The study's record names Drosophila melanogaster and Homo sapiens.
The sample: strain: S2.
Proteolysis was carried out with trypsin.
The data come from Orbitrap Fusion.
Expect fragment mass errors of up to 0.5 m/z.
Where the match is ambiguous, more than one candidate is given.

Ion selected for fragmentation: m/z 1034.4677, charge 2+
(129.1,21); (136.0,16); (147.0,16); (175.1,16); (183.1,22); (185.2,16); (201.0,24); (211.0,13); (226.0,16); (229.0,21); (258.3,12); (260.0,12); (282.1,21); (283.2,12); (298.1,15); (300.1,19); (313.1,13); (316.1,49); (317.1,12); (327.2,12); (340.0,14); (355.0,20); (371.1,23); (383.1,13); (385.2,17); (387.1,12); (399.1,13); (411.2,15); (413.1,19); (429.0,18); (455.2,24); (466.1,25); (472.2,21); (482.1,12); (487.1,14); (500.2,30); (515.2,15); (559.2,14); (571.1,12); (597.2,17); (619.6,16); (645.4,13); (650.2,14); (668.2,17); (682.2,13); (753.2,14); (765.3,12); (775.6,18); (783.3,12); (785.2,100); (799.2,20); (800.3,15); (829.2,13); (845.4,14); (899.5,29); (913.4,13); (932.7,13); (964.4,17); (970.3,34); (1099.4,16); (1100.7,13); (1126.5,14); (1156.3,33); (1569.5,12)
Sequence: AEDLAPLAMGEASGSSDFGSR (99%)
Modifications: none
Monoisotopic mass: 2066.9215 Da
Precursor error: -0.3 ppm
Intensity explained: 42%
Bonds covered: 12 of 20
Precursor neutral mass: 2066.921 Da
Residues the ladder does not order: A1-E2, L7-M9, S13-S15, S16-D17, F18-S20
Assigned peaks:
y1: 175.1
y4: 466.1
y6: 668.2
y9: 899.5
y10: 970.3
y11: 1099.4
y12: 1156.3
y16^2+: 785.2
b2: 201.0
b3: 316.1
b4: 429.0
b5: 500.2
b6: 597.2
y6-H2O: 650.2
b2-H2O: 183.1
b3-H2O: 298.1
b4-H2O: 411.2
b5-H2O: 482.1
a5: 472.2